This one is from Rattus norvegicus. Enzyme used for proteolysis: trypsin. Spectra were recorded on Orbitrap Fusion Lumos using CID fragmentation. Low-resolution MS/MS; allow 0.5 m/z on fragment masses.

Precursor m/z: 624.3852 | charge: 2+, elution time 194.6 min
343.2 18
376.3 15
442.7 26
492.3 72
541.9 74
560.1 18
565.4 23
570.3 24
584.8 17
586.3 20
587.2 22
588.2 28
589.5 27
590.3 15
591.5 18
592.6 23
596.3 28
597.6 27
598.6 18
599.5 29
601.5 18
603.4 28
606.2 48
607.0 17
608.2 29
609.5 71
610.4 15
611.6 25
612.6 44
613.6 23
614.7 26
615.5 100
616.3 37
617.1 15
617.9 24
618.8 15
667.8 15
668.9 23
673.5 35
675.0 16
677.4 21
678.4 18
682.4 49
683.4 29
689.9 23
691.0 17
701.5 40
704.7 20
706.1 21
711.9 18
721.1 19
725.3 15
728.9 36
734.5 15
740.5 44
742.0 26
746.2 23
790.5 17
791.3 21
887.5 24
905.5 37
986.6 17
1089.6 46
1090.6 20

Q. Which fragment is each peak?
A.
p-H2O(2+)	615.5
b5	740.5
y8	905.5
b6	887.5
b3	570.3
y5	565.4
y7	791.3
b1	343.2
b7	986.6

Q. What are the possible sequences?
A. [TMT6plex]-LNLIGFVSR - 0.99